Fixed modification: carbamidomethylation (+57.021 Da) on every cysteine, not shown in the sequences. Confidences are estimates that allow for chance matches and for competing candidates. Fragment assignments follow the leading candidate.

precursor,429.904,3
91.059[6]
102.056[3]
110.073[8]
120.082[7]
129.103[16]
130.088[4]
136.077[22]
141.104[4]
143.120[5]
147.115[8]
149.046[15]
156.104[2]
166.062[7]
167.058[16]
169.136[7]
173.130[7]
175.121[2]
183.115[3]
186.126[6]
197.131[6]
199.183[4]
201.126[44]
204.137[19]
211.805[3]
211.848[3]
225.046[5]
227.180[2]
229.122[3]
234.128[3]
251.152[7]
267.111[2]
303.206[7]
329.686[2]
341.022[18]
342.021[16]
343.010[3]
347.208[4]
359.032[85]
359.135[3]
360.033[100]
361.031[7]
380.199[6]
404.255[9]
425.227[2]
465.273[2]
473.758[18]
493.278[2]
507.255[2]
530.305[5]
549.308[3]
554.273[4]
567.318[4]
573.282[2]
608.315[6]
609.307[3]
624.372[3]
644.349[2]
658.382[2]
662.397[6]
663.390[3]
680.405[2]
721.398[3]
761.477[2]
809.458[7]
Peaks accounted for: E immonium (102.056), H immonium (110.073), y1-H2O+ (129.103), y1-NH3+ (130.088), Y immonium (136.077), y1+ (147.115), y2-H2O+ (186.126), a2+ (201.126), y2+ (204.137), b2+ (229.122), y3+ (303.206), int(IHE) (380.199), y4+ (404.255), y8++ (473.758), int(EIYT) (507.255), y9++ (530.305), y5-H2O+ (549.308), y5+ (567.318), b5+ (608.315), y6-H2O+ (662.397), y6+ (680.405), b6+ (721.398), y7+ (809.458)
Call: DLIHEIYTVGK [90%]
Bond coverage: 9 of 10
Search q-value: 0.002
Source protein: Large ribosomal subunit protein uL30 (RPL7, P18124)
Location: 189-199
Precursor neutral mass: 1286.690 Da
Residues whose order the peaks leave open: D1-L2

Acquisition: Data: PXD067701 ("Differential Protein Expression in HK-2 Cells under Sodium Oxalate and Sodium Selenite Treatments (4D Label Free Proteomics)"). Sample organism: Homo sapiens. Conditions of this sample: strain: HK-2; material: cells. Enzyme: trypsin. Mass spectrometer Q Exactive, fragmentation HCD.